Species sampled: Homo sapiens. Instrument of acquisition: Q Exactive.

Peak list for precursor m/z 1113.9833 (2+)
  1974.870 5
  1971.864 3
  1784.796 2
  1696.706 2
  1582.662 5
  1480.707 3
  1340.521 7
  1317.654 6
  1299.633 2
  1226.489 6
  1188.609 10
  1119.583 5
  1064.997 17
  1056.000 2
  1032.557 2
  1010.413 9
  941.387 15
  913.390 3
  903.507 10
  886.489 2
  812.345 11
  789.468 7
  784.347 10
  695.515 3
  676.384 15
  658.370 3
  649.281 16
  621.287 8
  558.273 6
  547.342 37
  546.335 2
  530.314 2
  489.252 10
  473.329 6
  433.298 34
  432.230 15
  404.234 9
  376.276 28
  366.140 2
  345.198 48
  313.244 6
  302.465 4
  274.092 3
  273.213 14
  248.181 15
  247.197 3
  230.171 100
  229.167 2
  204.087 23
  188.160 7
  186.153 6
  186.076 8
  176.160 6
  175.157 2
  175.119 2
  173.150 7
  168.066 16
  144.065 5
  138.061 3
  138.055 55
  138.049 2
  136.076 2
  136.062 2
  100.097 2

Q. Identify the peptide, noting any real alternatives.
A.
1) (tmt)-DSGC(cam)YES(ph)SENLENGK(tmt) | 95%

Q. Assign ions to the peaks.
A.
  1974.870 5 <?>
  1971.864 3 <?>
  1784.796 2 <y14-98>
  1696.706 2 <b13-98>
  1582.662 5 <b12-98>
  1480.707 3 <y11-98>
  1340.521 7 <b10-98>
  1317.654 6 <y10-98>
  1299.633 2 <?>
  1226.489 6 <b9-98>
  1188.609 10 <y9-98>
  1119.583 5 <y8>
  1064.997 17 <precursor-98^2+>
  1056.000 2 <?>
  1032.557 2 <y7>
  1010.413 9 <b7-98>
  941.387 15 <b6>
  913.390 3 <a6>
  903.507 10 <y6>
  886.489 2 <y6-17>
  812.345 11 <b5>
  789.468 7 <y5>
  784.347 10 <a5>
  695.515 3 <?>
  676.384 15 <y4>
  658.370 3 <y4-18>
  649.281 16 <b4>
  621.287 8 <a4>
  558.273 6 <?>
  547.342 37 <y3>
  546.335 2 <?>
  530.314 2 <y3-17>
  489.252 10 <b3>
  473.329 6 <?>
  433.298 34 <y2>
  432.230 15 <b2>
  404.234 9 <a2>
  376.276 28 <y1>
  366.140 2 <?>
  345.198 48 <b1>
  313.244 6 <?>
  302.465 4 <?>
  274.092 3 <?>
  273.213 14 <?>
  248.181 15 <?>
  247.197 3 <?>
  230.171 100 <intact tag>
  229.167 2 <?>
  204.087 23 <?>
  188.160 7 <?>
  186.153 6 <?>
  186.076 8 <?>
  176.160 6 <?>
  175.157 2 <?>
  175.119 2 <?>
  173.150 7 <?>
  168.066 16 <?>
  144.065 5 <?>
  138.061 3 <?>
  138.055 55 <?>
  138.049 2 <?>
  136.076 2 <Imm-Y>
  136.062 2 <?>
  100.097 2 <?>

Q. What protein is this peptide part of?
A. SAM and SH3 domain-containing protein 1 (SASH1, O94885), residues 724 to 738.

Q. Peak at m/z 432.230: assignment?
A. m/z 432.230 is labelled b2, which refers to the first 2 residues (DS), charge 1+.